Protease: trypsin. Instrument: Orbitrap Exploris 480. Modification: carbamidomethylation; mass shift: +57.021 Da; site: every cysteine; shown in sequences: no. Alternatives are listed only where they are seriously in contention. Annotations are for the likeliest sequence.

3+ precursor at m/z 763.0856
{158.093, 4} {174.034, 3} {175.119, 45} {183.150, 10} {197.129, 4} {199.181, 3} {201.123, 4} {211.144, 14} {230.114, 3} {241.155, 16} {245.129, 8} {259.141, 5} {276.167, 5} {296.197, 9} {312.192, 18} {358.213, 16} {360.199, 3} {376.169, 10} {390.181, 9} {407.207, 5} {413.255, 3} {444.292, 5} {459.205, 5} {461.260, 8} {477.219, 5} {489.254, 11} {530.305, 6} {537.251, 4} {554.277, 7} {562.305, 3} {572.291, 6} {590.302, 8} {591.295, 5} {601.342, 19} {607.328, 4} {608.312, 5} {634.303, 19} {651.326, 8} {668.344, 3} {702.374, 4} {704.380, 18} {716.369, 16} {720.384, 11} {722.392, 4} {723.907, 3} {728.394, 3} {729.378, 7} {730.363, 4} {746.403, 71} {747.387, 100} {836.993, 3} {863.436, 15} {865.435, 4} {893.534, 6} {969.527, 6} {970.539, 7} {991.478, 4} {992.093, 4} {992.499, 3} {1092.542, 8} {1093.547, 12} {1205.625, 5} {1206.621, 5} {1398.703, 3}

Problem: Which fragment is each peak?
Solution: 158.093: y(1)-17 | 175.119: y(1) | 201.123: b(2) | 296.197: b(3)-18 | 360.199: y(3) | 530.305: y(5) | 601.342: y(6) | 716.369: y(7) | 863.436: y(8) | 969.527: b(9) | 1092.542: y(10) | 1205.625: y(11) | 1206.621: y(11) M+1

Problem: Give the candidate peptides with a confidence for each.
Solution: VTLLQSAQQILTQFDAGLGQR (very strong)

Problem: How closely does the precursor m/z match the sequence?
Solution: theoretical_mz=763.0850; error=+0.8 ppm.